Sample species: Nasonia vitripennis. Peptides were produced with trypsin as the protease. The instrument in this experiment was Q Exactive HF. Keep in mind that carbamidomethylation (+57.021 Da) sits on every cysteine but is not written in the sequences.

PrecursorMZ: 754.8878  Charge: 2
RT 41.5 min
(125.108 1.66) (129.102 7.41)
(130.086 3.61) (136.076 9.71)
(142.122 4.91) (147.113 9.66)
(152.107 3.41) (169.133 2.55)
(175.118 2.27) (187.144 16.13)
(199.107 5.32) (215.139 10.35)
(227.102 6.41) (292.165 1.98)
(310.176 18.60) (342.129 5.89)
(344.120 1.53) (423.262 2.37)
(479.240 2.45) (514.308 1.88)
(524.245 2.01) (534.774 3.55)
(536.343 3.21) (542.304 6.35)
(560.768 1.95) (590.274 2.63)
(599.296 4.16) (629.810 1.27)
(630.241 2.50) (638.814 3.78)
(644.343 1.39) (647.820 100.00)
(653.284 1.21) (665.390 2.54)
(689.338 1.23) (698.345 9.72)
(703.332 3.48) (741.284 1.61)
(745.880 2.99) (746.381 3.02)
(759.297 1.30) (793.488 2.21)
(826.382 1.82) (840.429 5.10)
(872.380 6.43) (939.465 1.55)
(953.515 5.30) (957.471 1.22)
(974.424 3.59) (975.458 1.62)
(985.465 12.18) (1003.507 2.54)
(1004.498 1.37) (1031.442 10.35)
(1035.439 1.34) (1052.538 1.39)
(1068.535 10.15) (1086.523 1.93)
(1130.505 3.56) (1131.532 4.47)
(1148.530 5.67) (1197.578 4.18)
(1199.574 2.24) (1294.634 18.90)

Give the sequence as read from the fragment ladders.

Taking the precursor at m/z 754.8878 with its charge of 2+, we get a neutral mass of 1507.761 Da.

Series: y; read from: C-terminus; start: water plus a proton (19.018):
y1 147.113: +128.095 = K
y2 310.176: +163.063 = Y
y3 423.262: +113.086 = L/I
y4 536.343: +113.081 = L/I
y5 665.390: +129.047 = E
y6 793.488: +128.098 = K
y7 953.515: +160.027 = C(+57.02)
y8 1068.535: +115.020 = D
y9 1197.578: +129.043 = E
y10 1294.634: +97.056 = P
How far from the last y ion to MH+? 214.13 = a gap (could be L/I + T, in either order)

b series | from N-terminus | start H+ (1.007):
b2 215.139: +214.132 = a gap (could be L/I + T, in either order)
b? 1086.523: +871.384 = a stretch of undetermined residues
Spacing between the final b ion and MH+ minus water: 404.23 = a stretch of undetermined residues

So far the sequence reads [214.132]PEDCKELLYK, with masses in place of the unread parts. I and L are not distinguished.

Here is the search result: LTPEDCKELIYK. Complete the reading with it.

Gap 214.132 -> LT (214.132)
Peptide mass: 1507.759 Da (calculated).

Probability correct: 99%
Interpreted peaks:
y1: 147.113
y2: 310.176
y3: 423.262
y4: 536.343
y5: 665.390
y6: 793.488
y7: 953.515
y8: 1068.535
y8²⁺: 534.774
y9: 1197.578
y9²⁺: 599.296
y10: 1294.634
y10²⁺: 647.820
y11²⁺: 698.345
b2: 215.139
b9: 1086.523
y1-H2O: 129.102
y1-NH3: 130.086
y2-H2O: 292.165
y10-H2O²⁺: 638.814
y11-H2O²⁺: 689.338
b7-H2O: 826.382
a2: 187.144
parent-H2O²⁺: 745.880
parent-NH3²⁺: 746.381
int TP: 199.107
int PE: 227.102
int PED: 342.129
int PEDCKE: 759.297
Imm-Y: 136.076